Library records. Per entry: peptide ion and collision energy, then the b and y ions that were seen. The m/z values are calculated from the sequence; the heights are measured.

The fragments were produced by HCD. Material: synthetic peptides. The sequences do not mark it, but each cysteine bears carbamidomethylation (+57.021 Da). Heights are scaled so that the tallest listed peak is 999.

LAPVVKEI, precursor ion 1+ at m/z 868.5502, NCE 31
185.128 (50) <b2>
261.145 (60) <y2>
282.181 (450) <b3>
381.250 (659) <b4>
389.239 (909) <y3>
480.318 (539) <b5>
488.308 (390) <y4>
608.413 (80) <b6>
684.429 (999) <y6>
737.456 (729) <b7>
755.466 (80) <y7>

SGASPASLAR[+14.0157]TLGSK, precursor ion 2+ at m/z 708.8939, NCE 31
145.061 (70) <b2>
147.113 (50) <y1>
216.098 (200) <b3>
234.145 (50) <y2>
291.166 (120) <y3>
303.130 (160) <b4>
404.250 (10) <y4>
471.220 (20) <b6>
473.788 (30) <y9^2>
505.298 (20) <y5>
509.306 (20) <y10^2>
557.833 (999) <y11^2>
601.349 (380) <y12^2>
636.867 (100) <y13^2>
665.378 (60) <y14^2>
675.415 (50) <y6>
746.452 (110) <y7>
859.536 (110) <y8>
912.490 (10) <b10>
946.568 (190) <y9>
1013.537 (20) <b11>
1017.605 (130) <y10>
1114.658 (709) <y11>
1126.621 (80) <b12>
1183.643 (50) <b13>
1201.690 (50) <y12>
1270.675 (40) <b14>

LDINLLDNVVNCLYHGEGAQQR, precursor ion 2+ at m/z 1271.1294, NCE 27
175.119 (130) <y1>
303.178 (110) <y2>
431.236 (220) <y3>
456.245 (360) <b4>
559.295 (470) <y5>
569.329 (320) <b5>
682.413 (110) <b6>
688.337 (120) <y6>
745.359 (999) <y7>
797.440 (250) <b7>
872.913 (480) <y15^2>
882.418 (699) <y8>
911.483 (70) <b8>
930.426 (120) <y16^2>
986.968 (180) <y17^2>
1010.552 (340) <b9>
1043.510 (160) <y18^2>
1045.481 (440) <y9>
1100.532 (120) <y19^2>
1109.620 (140) <b10>
1157.074 (829) <y20^2>
1158.565 (160) <y10>
1318.596 (190) <y11>
1432.639 (500) <y12>
1531.707 (430) <y13>
1630.775 (120) <y14>
1659.841 (80) <b14>
1744.818 (230) <y15>
1796.900 (230) <b15>
1859.845 (170) <y16>
1972.929 (70) <y17>
1982.964 (60) <b17>